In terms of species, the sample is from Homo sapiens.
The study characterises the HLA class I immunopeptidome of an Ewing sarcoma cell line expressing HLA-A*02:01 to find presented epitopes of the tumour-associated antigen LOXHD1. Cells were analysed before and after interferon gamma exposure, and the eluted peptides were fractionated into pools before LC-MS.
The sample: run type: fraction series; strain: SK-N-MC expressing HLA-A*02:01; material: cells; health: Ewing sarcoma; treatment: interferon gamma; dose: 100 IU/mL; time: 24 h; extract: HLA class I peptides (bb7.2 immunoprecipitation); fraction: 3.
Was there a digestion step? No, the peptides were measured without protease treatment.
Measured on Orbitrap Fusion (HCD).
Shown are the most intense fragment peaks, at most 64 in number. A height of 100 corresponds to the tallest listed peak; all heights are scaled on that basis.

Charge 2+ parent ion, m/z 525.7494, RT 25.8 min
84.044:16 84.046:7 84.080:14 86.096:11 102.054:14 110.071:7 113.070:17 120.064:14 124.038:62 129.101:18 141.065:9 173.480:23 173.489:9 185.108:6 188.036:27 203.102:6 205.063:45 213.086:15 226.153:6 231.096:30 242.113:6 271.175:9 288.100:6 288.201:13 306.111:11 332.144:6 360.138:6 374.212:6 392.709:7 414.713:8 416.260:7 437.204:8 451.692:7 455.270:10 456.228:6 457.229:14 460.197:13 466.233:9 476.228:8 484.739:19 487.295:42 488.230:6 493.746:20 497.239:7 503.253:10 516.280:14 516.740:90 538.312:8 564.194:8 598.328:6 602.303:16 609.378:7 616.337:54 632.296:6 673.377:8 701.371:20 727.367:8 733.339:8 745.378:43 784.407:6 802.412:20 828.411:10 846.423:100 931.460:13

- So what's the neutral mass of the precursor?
  1049.484 Da, i.e. (m/z − 1.00728) × 2.

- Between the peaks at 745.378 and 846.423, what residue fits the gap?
  A residue mass of 101.048, that of threonine (T), matches the observed gap of 101.045.

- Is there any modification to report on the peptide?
  Yes, specifically oxidation on M2.

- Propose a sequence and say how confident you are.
    GM(+15.99)TEEAQRL, probability 0.99

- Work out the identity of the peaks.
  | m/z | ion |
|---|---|
| 846.42 | y7 |
| 516.74 | prec-H2O++ |
| 616.34 | y5 |
| 205.06 | b2 |
| 745.38 | y6 |
| 487.30 | y4 |
| 231.10 | int. TE |
| 493.75 | prec-CH4SO++ |
| 84.04 | imm(E-H2O) |
| 213.09 | int. TE-H2O |
| 102.05 | imm(E) |
| 288.20 | y2 |
| 460.20 | b8++ |
| 86.10 | imm(L/I) |
| 306.11 | b3 |
| 828.41 | y7-H2O |
| 271.18 | y2-NH3 |
| 141.07 | b2-CH4SO |
| 414.71 | y7-H2O++ |
| 727.37 | y6-H2O |
| 564.19 | b5 |
| 416.26 | y3 |
| 497.24 | y8++ |
| 598.33 | y5-H2O |
| 488.23 | y8-H2O++ |
| 360.14 | int. TEE |
| 203.10 | int. TE-CO |
| 242.11 | b3-CH4SO |
| 288.10 | b3-H2O |